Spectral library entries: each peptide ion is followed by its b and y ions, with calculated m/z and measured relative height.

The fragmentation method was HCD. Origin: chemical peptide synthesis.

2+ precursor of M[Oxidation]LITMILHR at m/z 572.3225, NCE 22
175.119 23 y_1
261.127 47 b_2
312.178 17 y_2
374.211 54 b_3
425.262 18 y_3
442.263 10 y_7 2+
475.258 6 b_4
538.346 12 y_4
606.299 7 b_5
669.386 20 y_5
719.383 11 b_6
770.434 100 y_6
883.518 57 y_7
969.526 14 b_8
996.602 4 y_8

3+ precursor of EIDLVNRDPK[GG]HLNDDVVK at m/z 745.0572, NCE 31
147.113 56 y_1
243.134 14 b_2
246.181 30 y_2
345.250 21 y_3
358.161 26 b_3
460.277 15 y_4
470.248 20 y_8 2+
471.245 11 b_4
575.304 4 y_5
639.844 100 y_10 2+
689.346 23 y_6
716.371 11 b_11 2+
772.913 12 b_12 2+
775.408 7 y_12 2+
802.430 30 y_7
832.429 31 y_13 2+
840.457 7 b_7
881.963 38 y_14 2+
887.448 18 b_14 2+
938.505 34 y_15 2+
939.489 47 y_8
944.961 43 b_15 2+
955.484 93 b_8
994.495 42 b_16 2+
996.019 98 y_16 2+
1044.029 23 b_17 2+
1052.537 12 b_9
1278.680 9 y_10
1294.675 11 b_10

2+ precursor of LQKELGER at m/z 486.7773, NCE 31
175.119 59 y_1
242.150 7 b_2
304.162 5 y_2
361.183 46 y_3
370.245 17 b_3
474.267 70 y_4
499.287 6 b_4
603.310 100 y_5
612.372 7 b_5
669.393 3 b_6
798.436 12 b_7

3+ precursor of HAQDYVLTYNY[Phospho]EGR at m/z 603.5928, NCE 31
175.119 16 y_1
209.103 10 b_2
232.140 16 y_2
308.130 4 b_5 2+
357.664 3 b_6 2+
359.631 3 y_5 2+
361.183 13 y_3
441.163 17 y_6 2+
452.189 30 b_4
464.730 7 b_8 2+
491.687 4 y_7 2+
546.261 3 b_9 2+
548.229 2 y_8 2+
604.213 59 y_4
615.252 68 b_5
714.321 100 b_6
718.256 84 y_5
827.405 24 b_7
881.319 64 y_6
928.452 12 b_8
982.367 65 y_7
1095.451 15 y_8